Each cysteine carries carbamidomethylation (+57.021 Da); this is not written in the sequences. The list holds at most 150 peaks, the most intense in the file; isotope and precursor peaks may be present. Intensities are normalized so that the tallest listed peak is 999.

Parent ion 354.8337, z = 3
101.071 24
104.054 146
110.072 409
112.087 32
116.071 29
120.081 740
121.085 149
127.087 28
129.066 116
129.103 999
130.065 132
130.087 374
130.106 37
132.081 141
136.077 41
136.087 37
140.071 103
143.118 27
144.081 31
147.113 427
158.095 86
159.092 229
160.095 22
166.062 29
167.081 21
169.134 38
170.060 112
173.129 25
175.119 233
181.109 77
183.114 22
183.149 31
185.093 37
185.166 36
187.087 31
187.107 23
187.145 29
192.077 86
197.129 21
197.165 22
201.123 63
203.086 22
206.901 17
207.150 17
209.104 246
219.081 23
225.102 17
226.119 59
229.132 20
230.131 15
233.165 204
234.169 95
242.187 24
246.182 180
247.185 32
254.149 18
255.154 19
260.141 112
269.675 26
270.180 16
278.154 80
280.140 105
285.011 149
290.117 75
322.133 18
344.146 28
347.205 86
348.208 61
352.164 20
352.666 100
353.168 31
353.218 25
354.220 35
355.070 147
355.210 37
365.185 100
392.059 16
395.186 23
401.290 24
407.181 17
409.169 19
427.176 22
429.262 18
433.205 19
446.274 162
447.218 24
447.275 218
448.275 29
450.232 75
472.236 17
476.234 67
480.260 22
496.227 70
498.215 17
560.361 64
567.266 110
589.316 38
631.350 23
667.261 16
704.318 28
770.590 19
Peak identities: 147.113 y1, 278.154 y2, 365.185 y3, 704.318 y6, 352.666 y6^2+, 496.227 b4, 567.266 b5, 129.103 y1-18, 130.087 y1-17, 344.146 y6-17^2+, 260.141 a2, 280.140 int. AHA, 290.117 int. AMS, 427.176 int. HAMS, 104.054 imm(M), 110.072 imm(H), 159.092 imm(W), 130.106 y1-18 iso1, 160.095 imm(W) iso1, 353.168 y6^2+ iso1
Likeliest peptide: TWAHAMSMK 0.98
Mods: none
Mass error: +0.6 ppm
Explained intensity: 40%
Bonds covered: 6 of 8
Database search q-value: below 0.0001
From protein: Signal recognition particle subunit SRP68 (NCU10927, A7UWE1)
Protein positions: 76-84
Species: Neurospora crassa
Neutral mass: 1061.479 Da
Residues the ladder does not order: T1-A3

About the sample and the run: Biological source: Neurospora crassa. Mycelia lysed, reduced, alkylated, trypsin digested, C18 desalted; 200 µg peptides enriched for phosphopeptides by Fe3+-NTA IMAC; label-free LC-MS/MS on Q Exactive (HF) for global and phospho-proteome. Sample conditions: strain: FGSC 2489; genotype: wild type; medium: Vogel's salts, pre-grown on 2% sucrose; treatment: cellobiose; dose: 0.5%; time: 2 minute. Proteolysis: trypsin.